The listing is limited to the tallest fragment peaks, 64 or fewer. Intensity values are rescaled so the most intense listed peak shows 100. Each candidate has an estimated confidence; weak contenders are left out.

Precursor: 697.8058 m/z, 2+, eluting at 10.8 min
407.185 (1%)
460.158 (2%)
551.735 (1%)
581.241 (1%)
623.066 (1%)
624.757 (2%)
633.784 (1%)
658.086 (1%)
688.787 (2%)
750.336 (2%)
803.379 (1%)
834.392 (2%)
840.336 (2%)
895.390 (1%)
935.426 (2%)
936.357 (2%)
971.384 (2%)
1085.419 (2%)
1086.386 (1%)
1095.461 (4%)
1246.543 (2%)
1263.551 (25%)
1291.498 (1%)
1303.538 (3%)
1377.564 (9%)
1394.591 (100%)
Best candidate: MPAC[Carbamidomethyl]THC[Carbamidomethyl]INYK
Conf.: 99%
Chemical formula: C58H91N17O17S3; Share of listed intensity explained: 83%; Taxon: Periconia digitata
Peak annotations:
407.185 (1%) y3-NH3
460.158 (2%) b4
551.735 (1%) n/a
581.241 (1%) n/a
623.066 (1%) n/a
624.757 (2%) b10^2+
633.784 (1%) n/a
658.086 (1%) n/a
688.787 (2%) prec-H2O^2+
750.336 (2%) n/a
803.379 (1%) n/a
834.392 (2%) y6
840.336 (2%) n/a
895.390 (1%) n/a
935.426 (2%) y7
936.357 (2%) n/a
971.384 (2%) b8
1085.419 (2%) b9
1086.386 (1%) n/a
1095.461 (4%) y8
1246.543 (2%) y10-NH3
1263.551 (25%) y10
1291.498 (1%) n/a
1303.538 (3%) n/a
1377.564 (9%) n/a
1394.591 (100%) prec

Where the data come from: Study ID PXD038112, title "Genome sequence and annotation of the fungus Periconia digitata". The sample originates from Periconia digitata. The sample: strain: Y3 (CNCM I-4278); material: mycelium. Proteins were cut into peptides with trypsin. Analysis was carried out on timsTOF Pro.